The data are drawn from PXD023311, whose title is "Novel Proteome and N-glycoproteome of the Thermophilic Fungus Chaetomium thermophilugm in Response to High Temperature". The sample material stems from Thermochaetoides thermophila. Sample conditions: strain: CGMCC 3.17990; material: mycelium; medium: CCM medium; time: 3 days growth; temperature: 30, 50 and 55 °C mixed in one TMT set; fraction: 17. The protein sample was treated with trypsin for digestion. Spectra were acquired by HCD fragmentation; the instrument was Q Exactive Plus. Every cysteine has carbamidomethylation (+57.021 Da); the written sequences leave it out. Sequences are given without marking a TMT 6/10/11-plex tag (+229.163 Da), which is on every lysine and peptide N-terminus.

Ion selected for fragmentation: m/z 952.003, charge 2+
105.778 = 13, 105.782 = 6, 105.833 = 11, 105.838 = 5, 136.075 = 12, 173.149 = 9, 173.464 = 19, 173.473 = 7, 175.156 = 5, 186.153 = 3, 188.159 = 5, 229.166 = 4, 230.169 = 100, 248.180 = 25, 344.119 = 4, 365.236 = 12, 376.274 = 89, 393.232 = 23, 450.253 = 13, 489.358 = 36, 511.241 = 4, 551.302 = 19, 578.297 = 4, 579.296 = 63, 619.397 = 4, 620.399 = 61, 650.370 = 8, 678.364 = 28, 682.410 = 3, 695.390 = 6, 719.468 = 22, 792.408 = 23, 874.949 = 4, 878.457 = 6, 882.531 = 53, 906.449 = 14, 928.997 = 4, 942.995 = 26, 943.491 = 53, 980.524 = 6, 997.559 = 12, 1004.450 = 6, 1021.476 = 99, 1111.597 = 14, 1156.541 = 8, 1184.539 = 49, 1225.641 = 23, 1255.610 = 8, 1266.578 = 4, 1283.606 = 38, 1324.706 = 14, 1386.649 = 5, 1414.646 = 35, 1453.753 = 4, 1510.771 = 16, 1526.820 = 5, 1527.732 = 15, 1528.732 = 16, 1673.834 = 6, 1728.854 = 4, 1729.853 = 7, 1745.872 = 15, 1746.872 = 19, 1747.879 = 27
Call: YGEVNNDYVMIK
Posterior probability: 0.99
Chemical formula: C80[13C]8H137N17[15N]2O25S
Matched intensity: 82%
Cleavages seen: 11 of 11
Protein's organism: Chaetomium thermophilum
Observed mass: 1901.991 Da
Order taken from the database: none
Peak annotations: 376.27 [y1], 489.36 [y2], 620.40 [y3], 719.47 [y4], 882.53 [y5], 997.56 [y6], 1111.60 [y7], 1225.64 [y8], 1324.71 [y9], 1453.75 [y10], 1510.77 [y11], 393.23 [b1], 450.25 [b2], 579.30 [b3], 678.36 [b4], 792.41 [b5], 906.45 [b6], 1021.48 [b7], 1184.54 [b8], 1283.61 [b9], 1414.65 [b10], 1527.73 [b11], 980.52 [y6-NH3], 1004.45 [b7-NH3], 1266.58 [b9-NH3], 365.24 [a1], 551.30 [a3], 650.37 [a4], 878.46 [a6], 1156.54 [a8], 1255.61 [a9], 1386.65 [a10], 943.00 [prec-H2O^2+], 943.49 [prec-NH3^2+], 344.12 [int NND], 136.08 [immonium Y], 230.17 [tag ion], 1528.73 [b11 isotope]